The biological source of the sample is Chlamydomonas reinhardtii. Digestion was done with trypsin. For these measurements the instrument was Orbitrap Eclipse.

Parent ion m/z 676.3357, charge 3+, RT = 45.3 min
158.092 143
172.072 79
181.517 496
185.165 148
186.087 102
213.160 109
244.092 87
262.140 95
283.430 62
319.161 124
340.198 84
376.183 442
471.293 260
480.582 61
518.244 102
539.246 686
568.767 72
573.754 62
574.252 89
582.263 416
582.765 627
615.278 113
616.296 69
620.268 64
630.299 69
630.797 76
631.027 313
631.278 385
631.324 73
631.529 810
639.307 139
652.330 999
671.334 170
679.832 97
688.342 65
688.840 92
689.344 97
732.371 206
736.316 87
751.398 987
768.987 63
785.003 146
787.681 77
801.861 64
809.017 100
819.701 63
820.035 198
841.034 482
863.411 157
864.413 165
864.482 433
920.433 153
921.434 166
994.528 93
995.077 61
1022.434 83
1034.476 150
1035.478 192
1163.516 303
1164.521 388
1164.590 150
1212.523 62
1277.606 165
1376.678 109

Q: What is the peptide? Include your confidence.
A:
- KGATIC[Carbamidomethyl]TMGNELVLYGGDK: 0.99

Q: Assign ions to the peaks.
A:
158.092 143 ?
172.072 79 int(GN)
181.517 496 ?
185.165 148 int(LV-CO)
186.087 102 ?
213.160 109 int(LV)
244.092 87 int(NE)
262.140 95 y2+
283.430 62 ?
319.161 124 y3+
340.198 84 b4-H2O+
376.183 442 y4+
471.293 260 b5+
480.582 61 ?
518.244 102 ?
539.246 686 y5+
568.767 72 ?
573.754 62 b11-NH3++
574.252 89 ?
582.263 416 b11++
582.765 627 ?
615.278 113 ?
616.296 69 ?
620.268 64 ?
630.299 69 ?
630.797 76 ?
631.027 313 ?
631.278 385 ?
631.324 73 b6+
631.529 810 ?
639.307 139 y12-H2O++
652.330 999 y6+
671.334 170 ?
679.832 97 b13-NH3++
688.342 65 b13++
688.840 92 b13++ isotope
689.344 97 b13++ 2nd isotope
732.371 206 b7+
736.316 87 ?
751.398 987 y7+
768.987 63 ?
785.003 146 ?
787.681 77 ?
801.861 64 ?
809.017 100 ?
819.701 63 ?
820.035 198 ?
841.034 482 ?
863.411 157 b8+
864.413 165 b8+ isotope
864.482 433 y8+
920.433 153 b9+
921.434 166 y17++
994.528 93 ?
995.077 61 ?
1022.434 83 ?
1034.476 150 b10+
1035.478 192 b10+ isotope
1163.516 303 b11+
1164.521 388 b11+ isotope
1164.590 150 y11+
1212.523 62 ?
1277.606 165 ?
1376.678 109 ?

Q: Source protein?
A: Dynein alpha chain, flagellar outer arm (ODA11, Q39610), residues 552 to 570 (not unique: other genes encoding it, 1).

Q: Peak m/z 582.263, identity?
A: m/z 582.263 corresponds to b11++, i.e. the first 11 residues (KGATICTMGNE), charge 2+.

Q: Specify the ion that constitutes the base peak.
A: The peak at m/z 652.330 belongs to y6+, i.e. the last 6 residues (LYGGDK), charge 1+.